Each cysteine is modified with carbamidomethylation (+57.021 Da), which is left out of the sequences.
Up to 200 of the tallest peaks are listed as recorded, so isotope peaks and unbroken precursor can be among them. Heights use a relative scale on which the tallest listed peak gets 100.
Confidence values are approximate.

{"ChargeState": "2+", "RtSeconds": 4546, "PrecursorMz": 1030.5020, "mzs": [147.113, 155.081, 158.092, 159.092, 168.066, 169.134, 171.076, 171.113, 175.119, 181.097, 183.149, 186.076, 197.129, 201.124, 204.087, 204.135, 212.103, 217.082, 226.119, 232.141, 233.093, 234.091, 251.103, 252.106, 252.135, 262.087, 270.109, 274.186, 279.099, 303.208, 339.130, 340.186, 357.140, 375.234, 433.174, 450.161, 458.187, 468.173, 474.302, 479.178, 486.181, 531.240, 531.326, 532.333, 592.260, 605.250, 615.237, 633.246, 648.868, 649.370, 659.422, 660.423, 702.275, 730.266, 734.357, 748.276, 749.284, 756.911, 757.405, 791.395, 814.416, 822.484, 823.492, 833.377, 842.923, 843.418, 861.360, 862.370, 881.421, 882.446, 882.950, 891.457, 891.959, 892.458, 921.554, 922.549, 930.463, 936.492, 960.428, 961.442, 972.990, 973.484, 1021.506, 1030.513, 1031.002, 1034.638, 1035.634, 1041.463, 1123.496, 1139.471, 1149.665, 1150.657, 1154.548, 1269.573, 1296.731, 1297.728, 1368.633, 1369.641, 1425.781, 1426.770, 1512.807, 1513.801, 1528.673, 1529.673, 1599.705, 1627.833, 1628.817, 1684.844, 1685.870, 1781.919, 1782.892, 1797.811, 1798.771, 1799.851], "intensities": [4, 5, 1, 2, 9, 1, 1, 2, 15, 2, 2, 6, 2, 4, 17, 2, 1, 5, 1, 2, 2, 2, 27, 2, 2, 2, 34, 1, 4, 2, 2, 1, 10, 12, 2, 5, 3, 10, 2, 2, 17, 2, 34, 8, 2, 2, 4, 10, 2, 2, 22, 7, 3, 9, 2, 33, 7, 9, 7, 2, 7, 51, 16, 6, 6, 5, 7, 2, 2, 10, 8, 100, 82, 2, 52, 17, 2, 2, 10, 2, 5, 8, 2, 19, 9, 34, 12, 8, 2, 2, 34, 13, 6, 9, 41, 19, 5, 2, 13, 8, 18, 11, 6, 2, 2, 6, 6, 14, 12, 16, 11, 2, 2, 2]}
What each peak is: 155.081 (internal PG) | 158.092 (y1-17) | 175.119 (y1) | 201.124 (internal VT) | 217.082 (internal SE) | 251.103 (a2) | 252.106 (a2+i) | 270.109 (internal PGD) | 274.186 (y2) | 279.099 (b2) | 357.140 (internal PGDS) | 375.234 (y3) | 433.174 (b4) | 474.302 (y4) | 479.178 (internal DSEF) | 486.181 (internal PGDSE) | 531.326 (y5) | 532.333 (y5+i) | 648.868 (y11^2) | 649.370 (y11^2+i) | 659.422 (y6) | 660.423 (y6+i) | 756.911 (y13^2) | 814.416 (y14^2) | 822.484 (y7) | 823.492 (y7+i) | 842.923 (y15^2) | 843.418 (y15^2+i) | 882.446 (y16-18^2) | 882.950 (y16-18^2+i) | 891.457 (y16^2) | 891.959 (y16^2+i) | 892.458 (y16^2+2i) | 921.554 (y8) | 922.549 (y8+i) | 972.990 (y17^2) | 973.484 (y17^2+i) | 1021.506 (p-18^2) | 1034.638 (y9) | 1035.634 (y9+i) | 1139.471 (b10) | 1149.665 (y10) | 1296.731 (y11) | 1297.728 (y11+i) | 1425.781 (y12) | 1512.807 (y13) | 1513.801 (y13+i) | 1627.833 (y14) | 1684.844 (y15) | 1781.919 (y16)
Leading candidate: DYPGDSEFDIVYKGVTVR
Est. probability: 99%
Chemical formula: C93H138N22O31
Precursor mass error: -0.2 ppm
Bond coverage: 17 of 17
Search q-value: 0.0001

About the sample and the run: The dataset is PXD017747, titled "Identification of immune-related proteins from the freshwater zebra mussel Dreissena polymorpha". Taxon: Dreissena polymorpha. Proteolysis was carried out with trypsin. Measured on Q Exactive HF.